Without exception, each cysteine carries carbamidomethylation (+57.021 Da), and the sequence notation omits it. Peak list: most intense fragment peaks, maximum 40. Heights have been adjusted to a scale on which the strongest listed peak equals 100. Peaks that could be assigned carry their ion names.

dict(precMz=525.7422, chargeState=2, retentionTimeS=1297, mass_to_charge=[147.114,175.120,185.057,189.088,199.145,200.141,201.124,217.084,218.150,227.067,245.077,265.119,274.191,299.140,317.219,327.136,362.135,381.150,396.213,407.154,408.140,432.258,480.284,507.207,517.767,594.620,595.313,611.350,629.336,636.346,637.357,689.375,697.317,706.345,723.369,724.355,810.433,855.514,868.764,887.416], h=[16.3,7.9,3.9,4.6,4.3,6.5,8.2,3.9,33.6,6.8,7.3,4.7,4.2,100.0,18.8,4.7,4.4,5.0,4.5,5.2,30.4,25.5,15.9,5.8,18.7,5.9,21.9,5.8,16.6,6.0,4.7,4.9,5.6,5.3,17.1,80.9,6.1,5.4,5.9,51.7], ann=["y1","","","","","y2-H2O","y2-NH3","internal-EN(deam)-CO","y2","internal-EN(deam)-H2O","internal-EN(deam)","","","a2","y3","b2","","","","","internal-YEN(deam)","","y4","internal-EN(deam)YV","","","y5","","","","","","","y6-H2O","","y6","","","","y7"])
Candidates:
  YYEN(deam)YVAK (high, 99%)
Modifications: deamidation on N4; Monoisotopic mass: 1049.4706 Da; Precursor mass error: -0.7 ppm; Bonds covered: 7 of 7; Source protein: E3 ubiquitin-protein ligase NRDP1 (RNF41, Q9H4P4); Position in protein: 271-278; Taxon: Homo sapiens; Measured neutral mass: 1049.470 Da; Order taken from the database: none

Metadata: The sample was sourced from Homo sapiens. The digesting enzyme was trypsin. The method of fragmentation was HCD.